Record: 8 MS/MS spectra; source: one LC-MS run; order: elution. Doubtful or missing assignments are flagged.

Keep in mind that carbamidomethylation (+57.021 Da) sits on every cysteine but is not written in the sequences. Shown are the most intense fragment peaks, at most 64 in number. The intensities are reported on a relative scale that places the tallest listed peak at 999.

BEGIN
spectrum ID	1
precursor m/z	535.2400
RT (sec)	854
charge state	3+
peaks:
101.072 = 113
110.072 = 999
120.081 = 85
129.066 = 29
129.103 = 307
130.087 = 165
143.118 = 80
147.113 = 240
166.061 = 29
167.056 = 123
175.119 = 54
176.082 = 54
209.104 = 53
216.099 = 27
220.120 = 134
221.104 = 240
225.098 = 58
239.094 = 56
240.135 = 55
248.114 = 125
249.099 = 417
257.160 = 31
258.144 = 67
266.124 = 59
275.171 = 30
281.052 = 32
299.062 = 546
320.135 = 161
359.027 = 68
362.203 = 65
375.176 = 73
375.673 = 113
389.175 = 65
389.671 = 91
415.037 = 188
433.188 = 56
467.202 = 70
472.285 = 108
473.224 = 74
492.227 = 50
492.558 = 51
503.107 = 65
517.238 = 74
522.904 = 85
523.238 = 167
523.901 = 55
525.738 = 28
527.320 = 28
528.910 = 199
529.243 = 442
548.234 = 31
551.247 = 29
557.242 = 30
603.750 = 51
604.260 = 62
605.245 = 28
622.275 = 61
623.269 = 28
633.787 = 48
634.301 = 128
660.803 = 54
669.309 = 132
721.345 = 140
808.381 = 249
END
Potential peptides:
1. QHAFSSHSSGSQSQK at M+1 - more likely than not
2. Q[Deamidated]HAFSSHSSGSQSQK - less likely
A deamidated peptide is hard to tell from a heavier isotope of the unmodified one.
Organism: Homo sapiens; Observed mass: 1602.698 Da (M+1 peak)
Peak labels under the best match:
imm. H 110.072
precursor-NH3+++ 529.243
b2-NH3 249.099
y1-H2O 129.103
y8 808.381
y1 147.113
precursor-H2O+++ 528.910
y1-NH3 130.087
b3-NH3 320.135
y7 721.345
y13++ 669.309
b2-H2O 248.114
a1 101.072
b7-NH3++ 389.671
imm. F 120.081
y9++ 473.224
b4-NH3 467.202
y2-NH3 258.144
y3 362.203
b7-H2O++ 389.175
b2 266.124
SH internal 225.098
b8-NH3++ 433.188
y13-NH3++ 660.803
HA internal 209.104
y14+++ M+1 492.558
y14+++ 492.227
y12++ 633.787
y2-H2O 257.160
b11-H2O++ 548.234
b11++ 557.242
y2 275.171
y11-H2O++ 551.247
SQ internal 216.099

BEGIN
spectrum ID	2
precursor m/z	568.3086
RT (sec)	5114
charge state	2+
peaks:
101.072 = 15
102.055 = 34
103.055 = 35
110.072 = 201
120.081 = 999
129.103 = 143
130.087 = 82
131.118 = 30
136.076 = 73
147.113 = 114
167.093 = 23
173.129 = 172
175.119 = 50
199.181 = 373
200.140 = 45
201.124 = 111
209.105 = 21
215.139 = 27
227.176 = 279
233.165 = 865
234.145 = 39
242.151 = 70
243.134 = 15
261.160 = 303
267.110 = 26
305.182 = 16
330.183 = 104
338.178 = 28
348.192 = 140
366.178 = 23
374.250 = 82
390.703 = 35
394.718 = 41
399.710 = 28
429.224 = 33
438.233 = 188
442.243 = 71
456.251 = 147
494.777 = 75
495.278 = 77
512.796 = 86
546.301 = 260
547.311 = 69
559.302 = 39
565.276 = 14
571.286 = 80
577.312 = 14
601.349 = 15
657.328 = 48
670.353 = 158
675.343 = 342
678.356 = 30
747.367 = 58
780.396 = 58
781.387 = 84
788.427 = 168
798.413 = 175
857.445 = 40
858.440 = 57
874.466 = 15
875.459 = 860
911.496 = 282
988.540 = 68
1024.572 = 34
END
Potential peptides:
1. FLSLEGDRAK - almost certain
Error: -0.6 ppm; Bond coverage: 7 of 9; Organism: Homo sapiens; Observed mass: 1134.603 Da
Peak labels:
imm. F 120.081
a2 233.165
y8 875.459
y6 675.343
b2 261.160
y5 546.301
y8++ 438.233
y7 788.427
y1-H2O 129.103
b3 348.192
y1 147.113
y2-NH3 201.124
b3-H2O 330.183
y1-NH3 130.087
y3 374.250
y9++ M+1 495.278
y9++ 494.777
y9 988.540
y8-NH3 858.440
y6-H2O 657.328
y2-H2O 200.140
y7++ 394.718
y8-H2O 857.445
precursor-H2O++ 559.302
imm. E 102.055
y8-H2O++ 429.224
y6++ 338.178
LE-CO internal 215.139
LE internal 243.134

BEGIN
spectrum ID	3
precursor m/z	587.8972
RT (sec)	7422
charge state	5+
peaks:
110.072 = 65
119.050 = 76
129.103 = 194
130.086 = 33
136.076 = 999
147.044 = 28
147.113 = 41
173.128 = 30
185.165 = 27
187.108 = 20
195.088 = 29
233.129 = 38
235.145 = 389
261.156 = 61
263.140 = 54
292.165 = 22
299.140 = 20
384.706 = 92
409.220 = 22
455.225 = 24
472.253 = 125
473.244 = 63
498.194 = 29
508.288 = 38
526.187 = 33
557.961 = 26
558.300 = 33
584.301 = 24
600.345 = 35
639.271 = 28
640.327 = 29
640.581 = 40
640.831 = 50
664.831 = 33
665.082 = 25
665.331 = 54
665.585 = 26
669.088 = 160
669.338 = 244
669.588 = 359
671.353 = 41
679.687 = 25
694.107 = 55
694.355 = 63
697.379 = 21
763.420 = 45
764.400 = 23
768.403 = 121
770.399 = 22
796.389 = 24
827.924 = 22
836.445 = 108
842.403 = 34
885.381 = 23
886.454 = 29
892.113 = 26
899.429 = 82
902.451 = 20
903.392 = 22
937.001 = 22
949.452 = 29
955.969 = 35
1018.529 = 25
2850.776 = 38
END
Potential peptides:
1. YVDSEGHLYTVPIREQGN[Deamidated]IYKPNNK - about even
2. YVDSEGHLYTVPIREQ[Deamidated]GNIYKPNNK - about even
These differ only in where the modification sits.
Organism: Homo sapiens; Observed mass: 2934.450 Da
Peak labels under the best match:
imm. Y 136.076
a2 235.145
y1-H2O 129.103
y4 472.253
y14++ 836.445
imm. H 110.072
y2 261.156
b2 263.140
y1 147.113
y5 600.345
y14+++ M+1 558.300
y1-NH3 130.086
GH internal 195.088
y14+++ 557.961
y4-NH3 455.225
precursor-H2O^5 584.301
y14-NH3++ 827.924
y5-NH3++ 292.165

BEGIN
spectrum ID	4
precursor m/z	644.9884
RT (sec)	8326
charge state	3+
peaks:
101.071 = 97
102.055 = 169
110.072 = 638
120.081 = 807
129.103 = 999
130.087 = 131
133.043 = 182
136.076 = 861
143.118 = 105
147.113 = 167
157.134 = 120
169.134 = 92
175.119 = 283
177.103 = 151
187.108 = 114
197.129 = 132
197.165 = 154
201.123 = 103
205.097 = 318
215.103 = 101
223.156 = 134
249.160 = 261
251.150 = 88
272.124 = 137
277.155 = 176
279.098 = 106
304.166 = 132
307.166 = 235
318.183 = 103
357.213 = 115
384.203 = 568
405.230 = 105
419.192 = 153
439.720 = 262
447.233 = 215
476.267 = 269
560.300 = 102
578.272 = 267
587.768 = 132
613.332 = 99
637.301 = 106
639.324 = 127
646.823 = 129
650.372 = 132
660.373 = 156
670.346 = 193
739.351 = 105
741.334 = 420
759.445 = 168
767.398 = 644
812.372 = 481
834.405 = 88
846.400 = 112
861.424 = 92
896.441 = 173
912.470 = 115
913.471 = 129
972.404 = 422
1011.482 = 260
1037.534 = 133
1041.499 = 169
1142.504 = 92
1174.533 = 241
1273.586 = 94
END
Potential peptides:
1. KIDVGFVYDEPGHAVMR - highly likely
Error: -6.7 ppm; Bond coverage: 13 of 16; Organism: Homo sapiens; Observed mass: 1931.943 Da
Peak labels:
imm. Y 136.076
imm. F 120.081
y7 767.398
imm. H 110.072
y7++ 384.203
GF internal 205.097
y1 175.119
y4 476.267
y8-H2O++ 439.720
y9 1011.482
y10 1174.533
y5++ 307.166
y6 670.346
y8 896.441
imm. E 102.055
b7 759.445
b6 660.373
DVGF internal 419.192
GF-CO internal 177.103
DVG internal 272.124
b9 1037.534
y10++ 587.768
VGF internal 304.166
precursor-NH3+++ 639.324
b3 357.213
DV-CO internal 187.108
y15++ 846.400
YD internal 279.098
y11++ 637.301
y3 405.230
y13++ 739.351
DV internal 215.103
y5 613.332
y11 1273.586

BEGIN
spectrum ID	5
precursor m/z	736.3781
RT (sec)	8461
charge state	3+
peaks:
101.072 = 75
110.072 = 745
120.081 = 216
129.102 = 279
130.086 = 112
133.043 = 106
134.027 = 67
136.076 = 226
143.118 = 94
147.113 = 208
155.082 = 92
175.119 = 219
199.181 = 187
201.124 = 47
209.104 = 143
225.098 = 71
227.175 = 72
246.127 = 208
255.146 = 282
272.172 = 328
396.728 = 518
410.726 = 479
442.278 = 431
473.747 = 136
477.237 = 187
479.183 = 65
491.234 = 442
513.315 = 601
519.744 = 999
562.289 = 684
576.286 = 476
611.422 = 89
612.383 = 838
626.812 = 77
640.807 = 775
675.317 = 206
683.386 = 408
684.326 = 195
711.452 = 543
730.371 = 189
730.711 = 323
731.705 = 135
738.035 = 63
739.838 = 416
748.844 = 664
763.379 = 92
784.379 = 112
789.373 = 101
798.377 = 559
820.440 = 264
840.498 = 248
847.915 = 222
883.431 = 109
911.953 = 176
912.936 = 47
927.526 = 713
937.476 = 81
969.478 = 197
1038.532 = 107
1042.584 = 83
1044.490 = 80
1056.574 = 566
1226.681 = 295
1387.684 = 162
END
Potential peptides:
1. ILRGQ[Deamidated]DHCGIESEVVAGIPR - almost certain
Error: -1.8 ppm; Bond coverage: 13 of 19; Organism: Homo sapiens; Observed mass: 2206.112 Da
Peak labels:
b9++ 519.744
y6 612.383
b11++ 640.807
imm. H 110.072
y9 927.526
b13++ 748.844
y5 513.315
y10 1056.574
b14++ 798.377
y7 711.452
b10++ 576.286
b8++ 491.234
y4 442.278
b13-H2O++ 739.838
y2 272.172
precursor-NH3+++ 730.711
y12 1226.681
y2-NH3 255.146
y8 840.498
b15++ 847.915
y1 175.119
b12-H2O++ 675.317
b12++ 684.326
precursor-H2O+++ 730.371
a2 199.181
b16++ 883.431
imm. C(cam) 133.043
b14-H2O++ 789.373
b2 227.175
y17++ 912.936

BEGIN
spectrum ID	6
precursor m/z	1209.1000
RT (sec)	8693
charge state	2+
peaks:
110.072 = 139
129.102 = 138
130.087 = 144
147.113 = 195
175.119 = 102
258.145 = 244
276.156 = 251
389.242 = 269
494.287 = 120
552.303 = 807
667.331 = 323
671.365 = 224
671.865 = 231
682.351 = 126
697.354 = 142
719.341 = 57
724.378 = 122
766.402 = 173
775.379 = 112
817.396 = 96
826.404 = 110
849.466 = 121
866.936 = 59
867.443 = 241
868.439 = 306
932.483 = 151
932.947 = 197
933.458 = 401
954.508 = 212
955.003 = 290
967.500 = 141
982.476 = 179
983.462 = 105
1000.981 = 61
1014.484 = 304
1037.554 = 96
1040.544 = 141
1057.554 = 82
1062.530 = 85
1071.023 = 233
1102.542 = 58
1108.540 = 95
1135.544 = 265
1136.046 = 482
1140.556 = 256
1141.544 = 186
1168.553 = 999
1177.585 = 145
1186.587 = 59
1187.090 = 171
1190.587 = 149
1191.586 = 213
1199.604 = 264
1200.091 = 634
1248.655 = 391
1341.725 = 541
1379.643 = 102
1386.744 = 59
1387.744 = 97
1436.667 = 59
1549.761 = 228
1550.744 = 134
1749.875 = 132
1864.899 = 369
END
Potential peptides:
1. TVHRETGSGGWPNGLTVDYLEK at M+1 - highly likely
Bond coverage: 15 of 21; Organism: Homo sapiens; Observed mass: 2416.185 Da (M+1 peak)
Peak labels:
b11 1168.553
y4 552.303
precursor-NH3++ 1200.091
b21++ M+1 1136.046
y11 1248.655
b18 1864.899
y5 667.331
b8 868.439
b19++ 1014.484
y3 389.242
b21++ 1135.544
precursor-H2O++ 1199.604
a11 1140.556
y2 276.156
y2-H2O 258.145
y7 867.443
b20++ 1071.023
b15 1549.761
b18++ 932.947
y1 147.113
b10 982.476
y6 766.402
y1-NH3 130.087
imm. H 110.072
y1-H2O 129.102
b17 1749.875
b6 724.378
b4 494.287
b15++ 775.379
b13 1379.643
b16-NH3++ 817.396
y9 1037.554
y20++ 1108.540
b20-NH3++ 1062.530
b14 1436.667
b17-NH3++ 866.936

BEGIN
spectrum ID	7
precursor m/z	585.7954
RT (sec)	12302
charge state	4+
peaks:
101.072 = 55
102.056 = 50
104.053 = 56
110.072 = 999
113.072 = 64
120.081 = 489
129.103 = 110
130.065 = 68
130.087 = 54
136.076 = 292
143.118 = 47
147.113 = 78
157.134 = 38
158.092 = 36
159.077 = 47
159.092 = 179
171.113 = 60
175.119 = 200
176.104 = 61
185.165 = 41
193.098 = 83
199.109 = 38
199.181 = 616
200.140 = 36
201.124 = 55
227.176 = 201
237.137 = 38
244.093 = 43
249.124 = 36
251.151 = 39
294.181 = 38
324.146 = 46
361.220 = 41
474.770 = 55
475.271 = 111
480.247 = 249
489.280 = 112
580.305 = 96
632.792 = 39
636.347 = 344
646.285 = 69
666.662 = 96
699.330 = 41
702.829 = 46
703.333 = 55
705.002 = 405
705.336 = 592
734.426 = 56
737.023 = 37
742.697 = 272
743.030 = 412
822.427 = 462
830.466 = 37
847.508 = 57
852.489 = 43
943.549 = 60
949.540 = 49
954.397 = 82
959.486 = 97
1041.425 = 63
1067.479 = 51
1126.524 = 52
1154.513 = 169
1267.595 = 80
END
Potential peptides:
1. LLDQYREFDSLHWFQSVR at M+1 - highly likely
Bond coverage: 11 of 17; Organism: Homo sapiens; Observed mass: 2339.152 Da (M+1 peak)
Peak labels:
imm. H 110.072
a2 199.181
y16+++ M+1 705.336
imm. F 120.081
y6 822.427
y17+++ M+1 743.030
y16+++ 705.002
y5 636.347
imm. Y 136.076
y17+++ 742.697
y7++ 480.247
b2 227.176
y1 175.119
imm. W 159.092
y4 489.280
y7 959.486
y9++ 580.305
y15+++ 666.662
b10 1267.595
SL internal 201.124
imm. Q 101.072
imm. E 102.056
HW internal 324.146
DQ internal 244.093
y3 361.220
LH internal 251.151
y1-NH3 158.092

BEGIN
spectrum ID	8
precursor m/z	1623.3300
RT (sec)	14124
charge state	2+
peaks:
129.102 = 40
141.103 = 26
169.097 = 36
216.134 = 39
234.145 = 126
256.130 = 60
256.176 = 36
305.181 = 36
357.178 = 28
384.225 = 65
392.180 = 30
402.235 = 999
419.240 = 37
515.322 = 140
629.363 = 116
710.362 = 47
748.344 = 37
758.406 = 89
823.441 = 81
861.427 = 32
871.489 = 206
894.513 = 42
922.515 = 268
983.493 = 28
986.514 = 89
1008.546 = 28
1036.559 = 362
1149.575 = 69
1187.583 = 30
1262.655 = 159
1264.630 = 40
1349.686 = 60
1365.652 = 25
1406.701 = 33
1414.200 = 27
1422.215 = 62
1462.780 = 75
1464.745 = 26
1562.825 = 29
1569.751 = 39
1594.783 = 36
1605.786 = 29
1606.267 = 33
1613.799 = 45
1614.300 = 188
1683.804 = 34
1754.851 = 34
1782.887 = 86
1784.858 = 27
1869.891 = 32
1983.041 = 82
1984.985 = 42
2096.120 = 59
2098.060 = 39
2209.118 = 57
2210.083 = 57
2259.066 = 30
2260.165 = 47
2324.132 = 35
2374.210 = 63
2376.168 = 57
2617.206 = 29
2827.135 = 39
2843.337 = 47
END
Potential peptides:
1. RVYGSFLVNPESGYNVSLLYDLENLPASK at M+1 - highly likely
Bond coverage: 22 of 28; Organism: Homo sapiens; Observed mass: 3244.645 Da (M+1 peak)
Peak labels:
y4 402.235
b9 1036.559
b8 922.515
y8 871.489
precursor-NH3++ 1614.300
b11 1262.655
y5 515.322
y2 234.145
y6 629.363
y7 758.406
y9 986.514
b16 1782.887
b7 823.441
y13 1462.780
y10 1149.575
y4-H2O 384.225
b25++ 1422.215
b12 1349.686
PAS internal 256.130
y20 2209.118
b6 710.362
y1-H2O 129.102
b14 1569.751
y2-H2O 216.134
b3 419.240
y3 305.181
b2 256.176
PA internal 169.097
b15 1683.804
b13 1406.701
b17 1869.891
b21++ 1187.583
LYD internal 392.180
b18-NH3++ 983.493
LEN internal 357.178
PA-CO internal 141.103

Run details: Biological source: Homo sapiens. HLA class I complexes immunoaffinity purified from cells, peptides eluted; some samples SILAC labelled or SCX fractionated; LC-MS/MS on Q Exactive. Sample details: material: cells; extract: HLA class I bound peptides (immunoprecipitation); fraction: SCX fraction 3. These are HCD spectra.